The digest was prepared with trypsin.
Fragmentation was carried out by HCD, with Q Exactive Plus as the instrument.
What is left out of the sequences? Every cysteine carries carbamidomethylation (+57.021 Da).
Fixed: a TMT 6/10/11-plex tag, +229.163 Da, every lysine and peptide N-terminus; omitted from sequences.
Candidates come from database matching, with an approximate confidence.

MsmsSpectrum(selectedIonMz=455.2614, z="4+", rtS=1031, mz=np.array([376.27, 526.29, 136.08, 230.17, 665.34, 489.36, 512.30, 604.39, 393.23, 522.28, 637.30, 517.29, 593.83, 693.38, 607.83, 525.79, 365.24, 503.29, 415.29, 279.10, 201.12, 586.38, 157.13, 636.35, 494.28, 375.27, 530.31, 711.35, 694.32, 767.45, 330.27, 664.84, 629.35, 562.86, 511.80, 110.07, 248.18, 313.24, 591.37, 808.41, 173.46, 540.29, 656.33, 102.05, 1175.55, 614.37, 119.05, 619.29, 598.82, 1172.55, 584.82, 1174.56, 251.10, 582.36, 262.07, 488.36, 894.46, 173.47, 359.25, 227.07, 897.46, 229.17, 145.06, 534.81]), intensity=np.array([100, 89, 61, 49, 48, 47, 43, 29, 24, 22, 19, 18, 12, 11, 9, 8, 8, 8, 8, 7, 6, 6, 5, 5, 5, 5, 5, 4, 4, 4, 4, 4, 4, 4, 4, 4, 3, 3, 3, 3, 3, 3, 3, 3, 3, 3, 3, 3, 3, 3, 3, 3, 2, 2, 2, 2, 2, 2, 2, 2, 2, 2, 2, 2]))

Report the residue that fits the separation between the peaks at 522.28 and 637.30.
The spacing comes out at 115.02. That corresponds to asparagine (N) with deamidation, residue mass 115.03.

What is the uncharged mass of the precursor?
1817.016 Da [(m/z − 1.00728) × 4].

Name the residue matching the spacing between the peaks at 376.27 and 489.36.
Gap 113.09: leucine or isoleucine (L/I), residue mass 113.08.

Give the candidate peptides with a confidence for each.
YEN[+0.9840]GKYDIK (very high, 99%)

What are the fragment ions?
102.05 [E immonium] | 136.08 [Y immonium] | 230.17 [cleaved tag] | 251.10 [YD-CO internal] | 279.10 [YD internal] | 359.25 [y1-NH3] | 365.24 [a1] | 376.27 [y1] | 393.23 [b1] | 415.29 [GK internal] | 489.36 [y2] | 494.28 [a2] | 517.29 [b5-H2O^2] | 522.28 [b2] | 526.29 [b5^2] | 530.31 [N[+0.9840]GK internal] | 562.86 [y5^2] | 582.36 [y6-H2O^2] | 586.38 [y3-H2O] | 591.37 [y6^2] | 598.82 [b6-H2O^2] | 604.39 [y3] | 607.83 [b6^2] | 619.29 [b3-H2O] | 636.35 [KYD internal] | 637.30 [b3] | 656.33 [b7-H2O^2] | 665.34 [b7^2] | 693.38 [N[+0.9840]GKY internal] | 694.32 [b4] | 767.45 [y4]

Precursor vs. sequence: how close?
Calc. m/z 455.2618, error -0.8 ppm.

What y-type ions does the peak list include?
y1, y2, y3, y4, y5 and y6.

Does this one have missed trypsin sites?
1 altogether: after K5.

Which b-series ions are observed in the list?
b1, b2, b3, b4, b5, b6 and b7.